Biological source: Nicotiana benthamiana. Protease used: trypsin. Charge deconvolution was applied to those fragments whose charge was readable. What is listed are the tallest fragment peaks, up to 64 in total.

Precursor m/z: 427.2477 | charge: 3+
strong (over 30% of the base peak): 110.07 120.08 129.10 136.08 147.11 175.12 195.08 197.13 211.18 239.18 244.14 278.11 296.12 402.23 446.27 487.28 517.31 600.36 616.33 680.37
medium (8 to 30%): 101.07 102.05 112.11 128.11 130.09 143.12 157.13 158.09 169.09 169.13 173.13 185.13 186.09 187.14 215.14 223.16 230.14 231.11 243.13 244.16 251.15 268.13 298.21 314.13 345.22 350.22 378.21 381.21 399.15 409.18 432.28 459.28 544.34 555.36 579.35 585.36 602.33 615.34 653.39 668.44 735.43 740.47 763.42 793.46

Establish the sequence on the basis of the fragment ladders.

Neutral precursor mass: 1278.721 Da, from m/z 427.2477 at charge 3+.

y ions: C-terminus first, starting mass water plus a proton (19.018):
y1 175.12: +156.10 = R
y3 345.22: +170.10 = possibly A + V, or G + L/I
y4 446.27: +101.05 = T
y5 517.31: +71.04 = A
y6 680.37: +163.06 = Y
y7 793.46: +113.09 = L/I
Delta mass, final y ion to intact peptide (MH+): 486.27 = an unresolved gap

b ladder from the N-terminus, baseline proton = 1.007:
b2 251.15: +250.14 = possibly H + L/I
b3 350.22: +99.07 = V
b4 487.28: +137.06 = H
b5 600.36: +113.08 = L/I
b6 763.42: +163.06 = Y

The steps fix <gap 250.14>VHLYAT<gap 170.10>R, where a mass stands for residues that they leave open. Any L could be I.

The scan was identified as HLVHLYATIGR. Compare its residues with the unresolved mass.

250.14 Da is HL, whose residues add up to 250.143.
170.10 Da is IG, whose residues add up to 170.106.
The whole peptide comes to 1278.720 Da, against 1278.721 measured.

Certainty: 0.99
What each peak is: immonium H = 110.07, immonium Y = 136.08, y1-NH3 = 158.09, y1 = 175.12, a2 = 223.16, b4++ = 244.14, b2 = 251.15, y3 = 345.22, b3 = 350.22, y4 = 446.27, a4 = 459.28, b4 = 487.28, y5 = 517.31, b5 = 600.36, y6 = 680.37, a6 = 735.43, b6 = 763.42, y7 = 793.46